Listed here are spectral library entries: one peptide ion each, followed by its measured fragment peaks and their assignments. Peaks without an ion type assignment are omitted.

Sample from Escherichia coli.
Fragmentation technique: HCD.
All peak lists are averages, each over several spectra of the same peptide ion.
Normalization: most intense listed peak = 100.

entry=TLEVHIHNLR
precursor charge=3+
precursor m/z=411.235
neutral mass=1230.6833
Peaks
m=187.144 i=100 (a2)
m=86.097 i=85 (immonium L/I)
m=110.072 i=46 (immonium H)
m=539.302 i=42 (y4)
m=175.119 i=29 (y1)
m=395.228 i=28 (y6 2+)
m=652.388 i=27 (y5)
m=366.177 i=16 (internal EVH)
m=215.139 i=15 (b2)
m=348.167 i=14 (internal EVH-H2O)
m=500.278 i=14 (y8-H2O 2+)
m=509.283 i=10 (y8 2+)
m=402.246 i=10 (y3)
m=102.055 i=9 (immonium E)
m=444.761 i=8 (y7 2+)
m=789.448 i=8 (y6)
m=237.135 i=8 (internal VH)
m=158.092 i=6 (y1-NH3)
m=243.134 i=5 (internal LE)
m=112.087 i=5 (immonium R-NH3)
m=565.825 i=5 (y9 2+)
m=288.203 i=4 (y2)
m=388.208 i=4 (internal HIH)
m=197.128 i=4 (b2-H2O)
How sure: firm, 99%

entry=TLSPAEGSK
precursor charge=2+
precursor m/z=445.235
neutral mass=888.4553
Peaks
m=187.145 i=100 (a2)
m=675.332 i=26 (y7)
m=588.301 i=23 (y6)
m=129.103 i=23 (y1-H2O)
m=147.113 i=20 (y1)
m=215.139 i=19 (b2)
m=291.167 i=14 (y3)
m=420.210 i=12 (y4)
m=491.247 i=12 (y5)
m=130.087 i=11 (y1-NH3)
m=294.653 i=10 (y6 2+)
m=157.098 i=8 (internal SP-CO)
m=256.130 i=7 (internal SPA)
m=402.199 i=7 (y4-H2O)
m=185.092 i=6 (internal SP)
m=169.098 i=6 (internal PA)
m=298.139 i=5 (internal PAE)
m=234.145 i=5 (y2)
m=657.318 i=5 (y7-H2O)
m=385.174 i=5 (internal SPAE)
m=238.119 i=4 (internal SPA-H2O)
m=173.092 i=4 (internal AE-CO)
m=102.055 i=3 (immonium E)
m=201.124 i=3 (internal LS)
m=355.161 i=3 (internal PAEG)
m=173.129 i=3 (internal LS-CO)
m=141.102 i=3 (internal PA-CO)
m=201.087 i=3 (internal AE)
m=570.291 i=2 (y6-H2O)
m=167.082 i=2 (internal SP-H2O)
How sure: firm, 99%

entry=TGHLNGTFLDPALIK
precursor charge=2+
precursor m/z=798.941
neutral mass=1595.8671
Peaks
m=541.372 i=100 (y5)
m=296.136 i=81 (b3)
m=110.072 i=46 (immonium H)
m=1056.513 i=45 (b10)
m=1188.659 i=40 (y11)
m=129.102 i=39 (y1-H2O)
m=147.113 i=37 (y1)
m=409.220 i=33 (b4)
m=719.907 i=31 (y13 2+)
m=120.081 i=29 (immonium F)
m=130.086 i=25 (y1-NH3)
m=523.262 i=24 (b5)
m=260.198 i=23 (y2)
m=282.182 i=16 (internal PAL)
m=1301.745 i=13 (y12)
m=381.225 i=12 (a4)
m=612.803 i=12 (b12 2+)
m=916.554 i=11 (y8)
m=528.760 i=11 (b10 2+)
m=395.265 i=11 (internal PALI)
m=251.151 i=11 (internal HL)
m=373.281 i=10 (y3)
m=228.136 i=10 (internal LN)
How sure: firm, 99%